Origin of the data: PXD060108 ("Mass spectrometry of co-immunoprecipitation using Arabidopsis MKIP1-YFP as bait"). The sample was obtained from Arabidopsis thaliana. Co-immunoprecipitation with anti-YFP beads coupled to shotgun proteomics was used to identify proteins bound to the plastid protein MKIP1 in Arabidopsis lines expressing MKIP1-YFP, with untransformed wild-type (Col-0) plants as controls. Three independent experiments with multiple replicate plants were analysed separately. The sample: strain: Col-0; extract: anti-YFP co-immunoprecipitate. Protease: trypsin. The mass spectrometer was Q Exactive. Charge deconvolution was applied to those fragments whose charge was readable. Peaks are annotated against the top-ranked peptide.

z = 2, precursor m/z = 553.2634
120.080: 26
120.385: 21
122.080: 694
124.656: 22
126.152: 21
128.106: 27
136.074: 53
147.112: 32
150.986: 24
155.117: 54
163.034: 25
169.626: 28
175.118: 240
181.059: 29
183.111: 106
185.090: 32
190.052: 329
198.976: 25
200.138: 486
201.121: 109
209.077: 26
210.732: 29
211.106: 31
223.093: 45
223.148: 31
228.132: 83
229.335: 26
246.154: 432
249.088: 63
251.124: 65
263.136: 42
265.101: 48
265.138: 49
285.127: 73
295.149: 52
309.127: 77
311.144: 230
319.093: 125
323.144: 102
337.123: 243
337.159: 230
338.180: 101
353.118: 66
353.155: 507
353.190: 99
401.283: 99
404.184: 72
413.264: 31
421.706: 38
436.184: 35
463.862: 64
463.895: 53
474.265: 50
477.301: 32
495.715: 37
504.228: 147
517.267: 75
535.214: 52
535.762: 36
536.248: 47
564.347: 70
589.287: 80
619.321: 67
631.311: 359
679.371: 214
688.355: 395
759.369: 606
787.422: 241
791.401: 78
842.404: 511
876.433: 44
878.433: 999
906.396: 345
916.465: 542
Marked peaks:
ion	m/z
y8	916.465
y2	246.154
y6	688.355
b1	190.052
y7	787.422
y1	175.118
b2	319.093
y5	589.287
y5++	295.149
y4	474.265
Peptide matches:
1. [Acetyl]-M[Oxidation]EVVDIDAR | very strong, 99%
PTMs: acetylation on the N-terminus and oxidation on M1; Precursor error: +0.1 ppm; Share of listed intensity explained: 23%; Bond coverage: 7 of 8; Order not shown by the fragments: I6-D7